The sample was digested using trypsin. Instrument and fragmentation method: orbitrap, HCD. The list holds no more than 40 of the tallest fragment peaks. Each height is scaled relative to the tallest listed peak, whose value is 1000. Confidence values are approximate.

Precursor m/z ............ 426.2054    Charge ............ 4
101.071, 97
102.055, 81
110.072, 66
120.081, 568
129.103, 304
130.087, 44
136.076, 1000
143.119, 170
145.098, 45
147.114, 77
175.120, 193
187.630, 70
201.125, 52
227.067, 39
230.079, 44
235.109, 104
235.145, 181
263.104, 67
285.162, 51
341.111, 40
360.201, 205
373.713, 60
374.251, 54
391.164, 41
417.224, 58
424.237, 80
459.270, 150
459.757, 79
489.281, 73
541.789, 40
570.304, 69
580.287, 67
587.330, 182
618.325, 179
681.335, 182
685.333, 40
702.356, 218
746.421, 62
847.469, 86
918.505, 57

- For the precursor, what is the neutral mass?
  From (m/z − 1.00728) × 4 we get 1700.792 Da.

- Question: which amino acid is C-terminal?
  That is arginine (R).

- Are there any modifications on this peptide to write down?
  None.

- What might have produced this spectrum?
  1. YVEDNYATKEDAKR (99%)

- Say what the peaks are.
  imm E (102.055); imm Y (136.076); y1 (175.120); y3 2+ (187.630); DN internal (230.079); YA internal (235.109); a2 (235.145); y6 2+ (373.713); y3 (374.251); y7 2+ (424.237); y8 2+ (459.757); y4 (489.281); y5 (618.325); y6 (746.421); y7 (847.469); y8 (918.505)

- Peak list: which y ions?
  y1, y3, y4, y5, y6, y7 and y8.

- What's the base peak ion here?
  That's imm Y at m/z 136.076, in other words the immonium ion of tyrosine.

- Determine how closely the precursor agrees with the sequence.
  The calculated m/z is 426.2074, so the error is -4.7 ppm.